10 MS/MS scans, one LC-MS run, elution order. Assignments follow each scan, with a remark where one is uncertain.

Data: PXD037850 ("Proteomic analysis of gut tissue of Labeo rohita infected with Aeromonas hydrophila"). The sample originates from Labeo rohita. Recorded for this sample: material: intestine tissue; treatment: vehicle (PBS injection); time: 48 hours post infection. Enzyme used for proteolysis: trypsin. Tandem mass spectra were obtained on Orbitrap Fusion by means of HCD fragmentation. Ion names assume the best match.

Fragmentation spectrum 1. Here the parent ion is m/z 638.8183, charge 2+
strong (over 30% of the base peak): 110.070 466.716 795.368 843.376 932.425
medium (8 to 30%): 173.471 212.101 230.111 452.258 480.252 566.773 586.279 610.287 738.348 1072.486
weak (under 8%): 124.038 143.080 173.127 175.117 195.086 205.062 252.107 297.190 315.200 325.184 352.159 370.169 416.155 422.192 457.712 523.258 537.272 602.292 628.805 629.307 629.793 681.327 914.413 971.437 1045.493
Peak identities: 175.117 is y(1) +R, 610.287 is y(6), 681.327 is y(7) +A, 738.348 is y(8) +G, 795.368 is y(9) +G, 932.425 is y(10) +H, 466.716 is y(10)^2+, 523.258 is y(11)^2+ +I, 566.773 is y(12)^2+ +S, 602.292 is y(13)^2+ +A, 143.080 is b(2) +AA, 230.111 is b(3) +S, 480.252 is b(5) +IH, 537.272 is b(6) +G, 914.413 is y(10)-H2O, 457.712 is y(10)-H2O^2+, 212.101 is b(3)-H2O, 325.184 is b(4)-H2O, 452.258 is a(5), 628.805 is precursor-H2O^2+, 195.086 is int. HG, 252.107 is int. HGG, 110.070 is imm H, 629.307 is precursor-H2O^2+ iso1
Hits:
1. AASIHGGAGGYGTR via the M+2 peak - firm

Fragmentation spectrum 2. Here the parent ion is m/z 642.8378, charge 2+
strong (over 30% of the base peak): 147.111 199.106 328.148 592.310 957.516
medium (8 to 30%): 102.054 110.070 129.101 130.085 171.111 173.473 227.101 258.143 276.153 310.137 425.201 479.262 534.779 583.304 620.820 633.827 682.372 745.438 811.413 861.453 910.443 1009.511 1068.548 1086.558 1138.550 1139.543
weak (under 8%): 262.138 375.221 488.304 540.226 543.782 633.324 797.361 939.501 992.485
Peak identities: 147.111 is y(1) +K, 276.153 is y(2) +E, 375.221 is y(3) +V, 488.304 is y(4) +L, 745.438 is y(6) +KE, 957.516 is y(8) +PD, 479.262 is y(8)^2+, 1086.558 is y(9) +E, 543.782 is y(9)^2+, 592.310 is y(10)^2+ +P, 199.106 is b(2) +TP, 328.148 is b(3) +E, 425.201 is b(4) +P, 540.226 is b(5) +D, 797.361 is b(7) +KE, 910.443 is b(8) +L, 1009.511 is b(9) +V, 1138.550 is b(10) +E, 129.101 is y(1)-H2O, 130.085 is y(1)-NH3, 258.143 is y(2)-H2O, 939.501 is y(8)-H2O, 1068.548 is y(9)-H2O, 534.779 is y(9)-H2O^2+, 583.304 is y(10)-H2O^2+, 310.137 is b(3)-H2O, 992.485 is b(9)-NH3, 171.111 is a(2), 633.827 is precursor-H2O^2+, 227.101 is int. PE, 682.372 is int. PDKELV, 102.054 is imm E
Hits:
1. TPEPDKELVEK - firm

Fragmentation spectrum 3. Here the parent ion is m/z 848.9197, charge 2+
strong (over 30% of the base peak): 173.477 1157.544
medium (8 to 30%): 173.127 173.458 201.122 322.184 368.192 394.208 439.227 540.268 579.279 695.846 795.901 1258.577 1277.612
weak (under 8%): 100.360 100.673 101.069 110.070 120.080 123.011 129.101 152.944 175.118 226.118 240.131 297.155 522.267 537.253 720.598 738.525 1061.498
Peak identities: 175.118 is y(1) +R, 322.184 is y(2) +F, 1157.544 is y(11), 579.279 is y(11)^2+, 1258.577 is y(12) +T, 226.118 is b(2) +[+57.0215]-AP, 297.155 is b(3) +A, 368.192 is b(4) +A, 439.227 is b(5) +A, 540.268 is b(6) +T, 522.267 is b(6)-H2O, 101.069 is a(1), 240.131 is int. PAA, 120.080 is imm F
Hits:
1. [+57.0215]-APAAATPPPSSAPSDFR - tentative

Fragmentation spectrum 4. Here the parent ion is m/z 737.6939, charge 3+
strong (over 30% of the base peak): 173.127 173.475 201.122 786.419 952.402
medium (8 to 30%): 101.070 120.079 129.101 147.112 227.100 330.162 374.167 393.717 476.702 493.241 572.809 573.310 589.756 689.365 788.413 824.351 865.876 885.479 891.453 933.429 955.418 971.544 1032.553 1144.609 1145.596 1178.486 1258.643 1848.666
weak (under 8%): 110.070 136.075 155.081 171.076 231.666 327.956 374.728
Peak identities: 689.365 is y(5), 786.419 is y(6) +P, 393.717 is y(6)^2+, 885.479 is y(7) +V, 1032.553 is y(8) +F, 1258.643 is y(10) +PE, 493.241 is b(4), 824.351 is b(7) +SDE, 952.402 is b(8) +Q, 476.702 is b(8)^2+, 1178.486 is b(10) +PE, 589.756 is b(10)^2+, 374.167 is int. PEF, 101.070 is imm Q, 110.070 is imm H, 120.079 is imm F, 136.075 is imm Y
Hits:
1. VQQHSDEQPEFVPYTHLR via the M+1 peak - good

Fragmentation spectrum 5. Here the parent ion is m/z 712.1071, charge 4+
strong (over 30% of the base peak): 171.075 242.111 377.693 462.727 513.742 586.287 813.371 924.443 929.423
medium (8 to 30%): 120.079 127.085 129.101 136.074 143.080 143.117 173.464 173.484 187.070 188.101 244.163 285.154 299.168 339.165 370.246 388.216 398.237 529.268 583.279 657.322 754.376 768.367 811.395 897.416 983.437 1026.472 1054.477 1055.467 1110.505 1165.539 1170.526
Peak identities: 529.268 is y(5), 586.287 is y(6) +G, 657.322 is y(7) +A, 754.376 is y(8) +P, 377.693 is y(8)^2+, 811.395 is y(9) +G, 924.443 is y(10) +P[+15.9949], 462.727 is y(10)^2+, 1165.539 is y(13) +P[+15.9949]GA, 583.279 is y(13)^2+, 398.237 is b(5), 768.367 is b(18)-NH3^2+, 129.101 is a(2), 143.080 is int. P[+15.9949]G-CO, 171.075 is int. P[+15.9949]G, 187.070 is int. GE, 242.111 is int. GAP[+15.9949], 299.168 is int. P[+15.9949]GK, 339.165 is int. AP[+15.9949]GP
Hits:
1. GVIGAIGATGAP[+15.9949]GKDGDVGAP[+15.9949]GAP[+15.9949]GPAGPAGER - speculative

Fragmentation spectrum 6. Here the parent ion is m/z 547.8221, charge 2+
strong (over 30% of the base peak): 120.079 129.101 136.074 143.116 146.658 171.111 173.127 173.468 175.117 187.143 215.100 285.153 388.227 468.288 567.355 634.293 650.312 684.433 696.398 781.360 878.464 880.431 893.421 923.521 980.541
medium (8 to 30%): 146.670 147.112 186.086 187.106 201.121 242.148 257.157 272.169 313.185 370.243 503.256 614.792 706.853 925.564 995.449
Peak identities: 175.117 is y(1) +R, 272.169 is y(2) +P, 468.288 is y(4) +PV, 567.355 is y(5) +V, 696.398 is y(6) +E, 923.521 is y(9) +GGI, 980.541 is y(10) +G, 171.111 is b(2) +IG, 285.153 is b(4) +GG, 143.116 is a(2), 257.157 is a(4)
Hits:
1. IGGGIEVPVPR via the M+1 peak - firm

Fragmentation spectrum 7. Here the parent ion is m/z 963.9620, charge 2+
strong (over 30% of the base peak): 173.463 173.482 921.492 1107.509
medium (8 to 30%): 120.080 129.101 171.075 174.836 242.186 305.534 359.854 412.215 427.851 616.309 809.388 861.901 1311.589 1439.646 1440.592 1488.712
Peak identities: 809.388 is y(7), 1107.509 is y(10) +P[+15.9949]GQ, 1311.589 is y(12) +GF, 1439.646 is y(13) +Q, 861.901 is y(16)^2+ +P[+15.9949]GI, 616.309 is b(6), 412.215 is int. P[+15.9949]GIQ, 120.080 is imm F
Hits:
1. GFP[+15.9949]GIQGFP[+15.9949]GQP[+15.9949]GFYGPR - speculative

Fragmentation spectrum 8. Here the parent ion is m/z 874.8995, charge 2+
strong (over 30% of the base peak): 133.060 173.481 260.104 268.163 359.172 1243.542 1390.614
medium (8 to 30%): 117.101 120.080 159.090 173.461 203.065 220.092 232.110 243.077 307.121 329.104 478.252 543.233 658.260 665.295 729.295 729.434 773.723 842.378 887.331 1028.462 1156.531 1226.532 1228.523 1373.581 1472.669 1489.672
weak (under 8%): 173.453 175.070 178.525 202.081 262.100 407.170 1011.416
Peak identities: 133.060 is y(1) +N, 220.092 is y(2) +S, 307.121 is y(3) +S, 658.260 is y(6) +D[+21.9819]TI, 729.295 is y(7) +A, 842.378 is y(8) +L, 1028.462 is y(9) +W, 1243.542 is y(11) +SQ, 1390.614 is y(12) +F, 1489.672 is y(13) +V, 260.104 is b(2) +VC[+57.0215], 359.172 is b(3) +V, 1228.523 is b(10), 202.081 is y(2)-H2O, 203.065 is y(2)-NH3, 1226.532 is y(11)-NH3, 1373.581 is y(12)-NH3, 1472.669 is y(13)-NH3, 232.110 is a(2), 175.070 is int. SS, 407.170 is int. C[+57.0215]VF, 120.080 is imm F, 159.090 is imm W
Hits:
1. VC[+57.0215]VFSQWLADTISSN, carrying a sodium ion in place of a proton (+21.982 Da) at an undetermined site - good

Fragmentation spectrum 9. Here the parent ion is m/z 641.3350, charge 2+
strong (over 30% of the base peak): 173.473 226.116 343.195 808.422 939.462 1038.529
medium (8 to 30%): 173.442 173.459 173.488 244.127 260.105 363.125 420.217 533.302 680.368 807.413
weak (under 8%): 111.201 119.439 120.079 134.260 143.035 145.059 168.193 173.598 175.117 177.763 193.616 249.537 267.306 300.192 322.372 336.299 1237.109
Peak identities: 175.117 is y(1) +R, 420.217 is y(4) +SSA, 533.302 is y(5) +L, 680.368 is y(6) +F, 808.422 is y(7) +Q, 939.462 is y(8) +M, 1038.529 is y(9) +V, 145.059 is b(1) +[+43.0058]-T, 244.127 is b(2) +V, 343.195 is b(3) +V, 226.116 is b(2)-H2O, 260.105 is int. MQ, 120.079 is imm F
Hits:
1. [+43.0058]-TVVMQFLSSAR - good

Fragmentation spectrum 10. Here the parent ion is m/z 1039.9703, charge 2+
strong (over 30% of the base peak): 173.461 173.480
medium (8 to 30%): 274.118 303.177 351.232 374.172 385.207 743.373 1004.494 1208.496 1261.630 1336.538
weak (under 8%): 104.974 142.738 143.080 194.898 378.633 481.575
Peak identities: 303.177 is y(2) +QR, 1208.496 is y(10), 1336.538 is y(11) +Q, 143.080 is b(1) +[+43.0058]-V, 274.118 is b(2) +M, 743.373 is b(6), 374.172 is int. MLE
Hits:
1. [+43.0058]-VMLENLQEAMEAQMDQR - tentative